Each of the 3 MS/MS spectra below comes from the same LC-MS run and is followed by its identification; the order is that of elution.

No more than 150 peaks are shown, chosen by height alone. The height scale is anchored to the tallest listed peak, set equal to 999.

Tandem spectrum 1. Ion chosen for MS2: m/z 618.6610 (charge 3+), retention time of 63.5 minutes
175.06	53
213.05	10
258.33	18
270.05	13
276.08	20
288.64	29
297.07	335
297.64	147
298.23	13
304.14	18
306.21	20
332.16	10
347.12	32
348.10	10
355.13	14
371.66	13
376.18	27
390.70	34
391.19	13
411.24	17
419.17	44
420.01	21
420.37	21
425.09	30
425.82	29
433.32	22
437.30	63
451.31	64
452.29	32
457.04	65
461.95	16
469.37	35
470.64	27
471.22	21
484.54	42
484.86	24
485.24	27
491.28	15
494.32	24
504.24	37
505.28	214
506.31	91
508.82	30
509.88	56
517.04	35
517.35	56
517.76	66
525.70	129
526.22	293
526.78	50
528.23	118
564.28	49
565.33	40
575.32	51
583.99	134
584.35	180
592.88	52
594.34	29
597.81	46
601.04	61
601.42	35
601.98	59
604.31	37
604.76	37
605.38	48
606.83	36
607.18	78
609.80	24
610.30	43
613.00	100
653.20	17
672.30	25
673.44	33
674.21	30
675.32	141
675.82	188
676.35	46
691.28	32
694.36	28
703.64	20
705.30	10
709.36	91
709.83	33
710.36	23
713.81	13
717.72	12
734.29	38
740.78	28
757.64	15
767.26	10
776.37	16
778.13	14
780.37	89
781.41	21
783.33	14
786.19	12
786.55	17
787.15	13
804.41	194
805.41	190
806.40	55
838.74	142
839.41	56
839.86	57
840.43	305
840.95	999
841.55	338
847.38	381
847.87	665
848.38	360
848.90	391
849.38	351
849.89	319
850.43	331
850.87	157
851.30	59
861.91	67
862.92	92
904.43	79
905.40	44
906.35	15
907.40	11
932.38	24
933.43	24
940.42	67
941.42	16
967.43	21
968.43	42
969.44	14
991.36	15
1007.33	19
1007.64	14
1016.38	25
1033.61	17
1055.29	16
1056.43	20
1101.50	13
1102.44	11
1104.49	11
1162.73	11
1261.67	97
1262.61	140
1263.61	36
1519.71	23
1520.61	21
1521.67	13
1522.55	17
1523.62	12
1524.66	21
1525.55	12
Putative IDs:
1. (+304.21)-AELGEQTLDRFDR: 0.99
Measured neutral mass: 1852.961 Da
Interpreted peaks:
y1: 175.06
y4++: 297.07
b1: 376.18
y3-H2O: 419.17
y3: 437.30
b2: 505.28
b2 13C: 506.31
y8++: 526.22
y4-H2O: 575.32
p-H2O+++: 613.00
y11++: 675.82
b10++: 709.36
b5: 804.41
b12++: 840.43
b6: 932.38
b9: 1261.67

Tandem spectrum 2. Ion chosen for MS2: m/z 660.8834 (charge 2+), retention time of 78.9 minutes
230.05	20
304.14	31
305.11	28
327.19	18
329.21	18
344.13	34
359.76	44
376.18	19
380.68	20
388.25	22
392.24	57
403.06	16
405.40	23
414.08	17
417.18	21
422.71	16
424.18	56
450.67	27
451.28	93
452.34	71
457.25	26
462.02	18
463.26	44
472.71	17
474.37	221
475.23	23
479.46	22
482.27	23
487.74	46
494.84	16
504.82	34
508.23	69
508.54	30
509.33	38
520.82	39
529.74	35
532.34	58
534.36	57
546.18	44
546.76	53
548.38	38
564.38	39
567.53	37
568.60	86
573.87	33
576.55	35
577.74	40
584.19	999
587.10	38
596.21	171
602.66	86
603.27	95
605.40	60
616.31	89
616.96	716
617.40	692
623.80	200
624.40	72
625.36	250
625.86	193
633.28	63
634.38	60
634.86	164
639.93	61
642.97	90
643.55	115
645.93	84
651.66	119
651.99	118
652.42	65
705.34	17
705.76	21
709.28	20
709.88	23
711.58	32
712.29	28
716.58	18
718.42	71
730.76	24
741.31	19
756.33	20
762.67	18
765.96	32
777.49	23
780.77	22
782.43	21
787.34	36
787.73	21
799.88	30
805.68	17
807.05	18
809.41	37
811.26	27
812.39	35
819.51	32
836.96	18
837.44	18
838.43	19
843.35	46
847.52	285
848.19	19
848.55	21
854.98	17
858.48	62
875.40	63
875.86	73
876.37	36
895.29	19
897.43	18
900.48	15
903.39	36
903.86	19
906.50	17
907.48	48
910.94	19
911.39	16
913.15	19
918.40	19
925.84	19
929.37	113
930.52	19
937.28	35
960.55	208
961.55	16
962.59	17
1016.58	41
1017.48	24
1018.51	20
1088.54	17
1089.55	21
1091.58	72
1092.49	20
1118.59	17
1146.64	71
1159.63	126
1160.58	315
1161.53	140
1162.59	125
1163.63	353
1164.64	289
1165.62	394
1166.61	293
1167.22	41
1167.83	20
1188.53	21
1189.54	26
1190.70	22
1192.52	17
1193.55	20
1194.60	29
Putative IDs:
1. (+304.21)-SAAALELWR: 0.90
Measured neutral mass: 1319.752 Da
Interpreted peaks:
y2-NH3: 344.13
b1: 392.24
b2: 463.26
y3: 474.37
y3 13C: 475.23
b3: 534.36
y4: 603.27
b4: 605.40
p-H2O++: 651.66
b5: 718.42
y6: 787.34
b6: 847.52
y7: 858.48
y8: 929.37
y8 13C: 930.52
b7: 960.55
b7 13C: 961.55
b8: 1146.64

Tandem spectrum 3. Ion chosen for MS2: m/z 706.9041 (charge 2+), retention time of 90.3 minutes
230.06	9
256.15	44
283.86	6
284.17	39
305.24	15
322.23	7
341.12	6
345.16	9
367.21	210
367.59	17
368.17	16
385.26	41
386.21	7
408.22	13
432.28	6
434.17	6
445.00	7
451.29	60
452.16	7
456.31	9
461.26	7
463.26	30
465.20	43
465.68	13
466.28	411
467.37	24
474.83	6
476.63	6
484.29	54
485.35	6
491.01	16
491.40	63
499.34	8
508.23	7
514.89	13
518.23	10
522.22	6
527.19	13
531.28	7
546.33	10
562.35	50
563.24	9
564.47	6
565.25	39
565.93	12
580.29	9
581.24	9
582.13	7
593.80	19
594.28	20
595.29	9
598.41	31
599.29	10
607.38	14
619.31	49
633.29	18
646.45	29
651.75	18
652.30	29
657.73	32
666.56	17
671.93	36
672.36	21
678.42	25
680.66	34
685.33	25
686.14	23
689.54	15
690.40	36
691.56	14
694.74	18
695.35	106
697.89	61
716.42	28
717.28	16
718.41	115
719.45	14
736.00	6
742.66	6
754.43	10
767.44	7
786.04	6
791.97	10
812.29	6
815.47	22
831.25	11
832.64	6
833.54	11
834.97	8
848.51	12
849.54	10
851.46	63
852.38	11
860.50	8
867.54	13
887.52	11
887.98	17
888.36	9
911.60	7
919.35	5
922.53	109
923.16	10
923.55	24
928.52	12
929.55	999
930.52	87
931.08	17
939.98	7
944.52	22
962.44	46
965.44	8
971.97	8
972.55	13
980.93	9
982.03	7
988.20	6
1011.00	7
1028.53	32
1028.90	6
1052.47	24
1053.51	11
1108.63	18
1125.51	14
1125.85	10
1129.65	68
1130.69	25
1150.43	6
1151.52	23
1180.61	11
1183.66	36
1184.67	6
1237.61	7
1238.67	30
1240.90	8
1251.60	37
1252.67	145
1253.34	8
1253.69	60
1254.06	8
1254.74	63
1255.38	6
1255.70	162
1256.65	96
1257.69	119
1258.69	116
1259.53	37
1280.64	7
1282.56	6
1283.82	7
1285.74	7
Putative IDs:
1. (+304.21)-WAGVPFYLR: 0.90
Measured neutral mass: 1411.794 Da
Interpreted peaks:
y3: 451.29
y3 13C: 452.16
a1: 463.26
b1: 491.40
b2: 562.35
b2 13C: 563.24
y4: 598.41
y4 13C: 599.29
b3: 619.31
y5-NH3: 678.42
a4: 690.40
y5: 695.35
p-H2O++: 697.89
b4: 718.41
b4 13C: 719.45
b5: 815.47
y7: 851.46
y7 13C: 852.38
y8: 922.53
b6-H2O: 944.52
b6: 962.44
b8: 1238.67

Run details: The material is from Streptomyces formicae. Conditions of this sample: material: whole-cell biomass; medium: SFM agar; time: 5 days growth. Enzyme used for proteolysis: trypsin. Mass spectrometer: Orbitrap Eclipse. Fragmentation method: CID. MS2 resolution: low (0.5 m/z tolerance).